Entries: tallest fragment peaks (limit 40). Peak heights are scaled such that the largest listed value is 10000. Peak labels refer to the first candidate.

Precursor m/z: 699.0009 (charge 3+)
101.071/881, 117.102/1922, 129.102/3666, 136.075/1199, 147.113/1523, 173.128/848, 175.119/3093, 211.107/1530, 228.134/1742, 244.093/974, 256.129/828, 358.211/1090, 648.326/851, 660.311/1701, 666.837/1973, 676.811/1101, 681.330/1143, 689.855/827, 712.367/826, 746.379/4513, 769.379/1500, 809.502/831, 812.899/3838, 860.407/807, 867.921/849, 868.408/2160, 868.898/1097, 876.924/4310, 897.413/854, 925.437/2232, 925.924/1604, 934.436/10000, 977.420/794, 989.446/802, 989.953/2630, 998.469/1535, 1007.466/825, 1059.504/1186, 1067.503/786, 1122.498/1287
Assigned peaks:
147.113 y1
129.102 y1-H2O
860.407 y14-H2O++
925.437 y15-NH3++
211.107 b2-H2O
101.071 Imm-Q
Putative peptide: DLEILC[Carbamidomethyl]TQC[Carbamidomethyl]SFSTKHQK
Confidence in the match: 0.60
Other possibilities: another sequence or form (0.40)

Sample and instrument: Recorded for this sample: run type: standard. How were the ions fragmented? By HCD. Origin: chemical peptide synthesis.